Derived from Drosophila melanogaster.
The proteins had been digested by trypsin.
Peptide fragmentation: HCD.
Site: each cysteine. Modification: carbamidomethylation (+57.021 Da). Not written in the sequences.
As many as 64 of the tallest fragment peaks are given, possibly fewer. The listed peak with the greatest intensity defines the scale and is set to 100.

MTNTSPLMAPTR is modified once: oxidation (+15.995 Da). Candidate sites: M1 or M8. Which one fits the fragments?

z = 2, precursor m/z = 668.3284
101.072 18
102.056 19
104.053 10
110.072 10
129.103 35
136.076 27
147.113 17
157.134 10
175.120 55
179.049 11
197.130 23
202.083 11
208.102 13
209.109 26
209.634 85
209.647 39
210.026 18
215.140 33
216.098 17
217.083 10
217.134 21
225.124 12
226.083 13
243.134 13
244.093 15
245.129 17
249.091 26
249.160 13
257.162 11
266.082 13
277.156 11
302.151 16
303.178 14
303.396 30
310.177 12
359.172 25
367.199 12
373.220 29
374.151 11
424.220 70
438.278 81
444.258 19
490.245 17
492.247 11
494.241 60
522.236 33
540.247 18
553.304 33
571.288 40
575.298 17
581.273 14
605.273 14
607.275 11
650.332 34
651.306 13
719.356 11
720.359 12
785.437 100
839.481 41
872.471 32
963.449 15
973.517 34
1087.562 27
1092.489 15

Answer: M1 (M[Oxidation]TNTSPLMAPTR). The modification must be on M1, not on M8, to fit y_7 at 785.437, y_8 at 872.471 and y_9 at 973.517.

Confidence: very strong
Peak annotations: immonium M at 104.05; y_1 at 175.12; b_2 at 249.09; y_3 at 373.22; y_4 at 444.26; y_5 at 575.30; y_7 at 785.44; y_8 at 872.47; y_9 at 973.52; y_10 at 1087.56